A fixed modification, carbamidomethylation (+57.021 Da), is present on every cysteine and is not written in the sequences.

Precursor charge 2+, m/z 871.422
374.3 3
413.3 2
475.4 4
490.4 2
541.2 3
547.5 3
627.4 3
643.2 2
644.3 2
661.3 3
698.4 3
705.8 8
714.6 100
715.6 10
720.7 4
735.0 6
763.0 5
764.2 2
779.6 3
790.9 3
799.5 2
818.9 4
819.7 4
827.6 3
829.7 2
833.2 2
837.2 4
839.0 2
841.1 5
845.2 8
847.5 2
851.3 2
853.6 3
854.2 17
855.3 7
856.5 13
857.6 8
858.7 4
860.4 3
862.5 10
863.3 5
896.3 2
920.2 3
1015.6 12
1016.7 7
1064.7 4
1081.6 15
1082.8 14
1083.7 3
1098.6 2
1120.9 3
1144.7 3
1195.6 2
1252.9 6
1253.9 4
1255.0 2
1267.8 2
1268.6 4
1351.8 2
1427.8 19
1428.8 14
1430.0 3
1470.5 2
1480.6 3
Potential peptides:
- CLTDGNPQPHFTINK, probability 0.99
Modified residues: only the fixed ones | Matched intensity: 21% | Backbone bonds with an ion: 7 of 14 | Protein match: Cell surface glycoprotein MUC18 (Mcam, Q8R2Y2) | Species: Mus musculus | Neutral mass: 1740.829 Da | Order not shown by the fragments: C1-L2, T3-D4, P7-Q8, P9-F11, I13-K15
Ions assigned:
1081.6	y(9)
856.5	y(7)
862.5	precursor-H2O++
857.6	y(7) isotope
735.0	y(13)++
1252.9	y(11)
1253.9	y(11) isotope
1064.7	y(9)-NH3
475.4	y(4)
661.3	b(6)
374.3	y(3)
1195.6	y(10)
1267.8	b(11)
490.4	b(4)
644.3	b(6)-NH3
643.2	b(6)-H2O

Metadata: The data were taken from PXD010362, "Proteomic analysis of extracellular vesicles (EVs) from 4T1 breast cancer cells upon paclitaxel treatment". This one is from Mus musculus. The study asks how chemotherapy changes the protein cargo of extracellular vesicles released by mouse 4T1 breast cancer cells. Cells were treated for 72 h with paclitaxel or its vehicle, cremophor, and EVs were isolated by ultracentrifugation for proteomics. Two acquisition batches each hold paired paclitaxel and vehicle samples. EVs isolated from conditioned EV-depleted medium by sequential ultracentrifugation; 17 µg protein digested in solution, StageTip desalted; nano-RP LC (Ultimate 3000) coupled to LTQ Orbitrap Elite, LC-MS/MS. Sample details: strain: 4T1; material: extracellular vesicles; treatment: paclitaxel; time: 72 h; medium: EV-depleted medium with 5% FBS. Spectra from LTQ Orbitrap Elite. Low-resolution MS/MS; allow 0.5 m/z on fragment masses.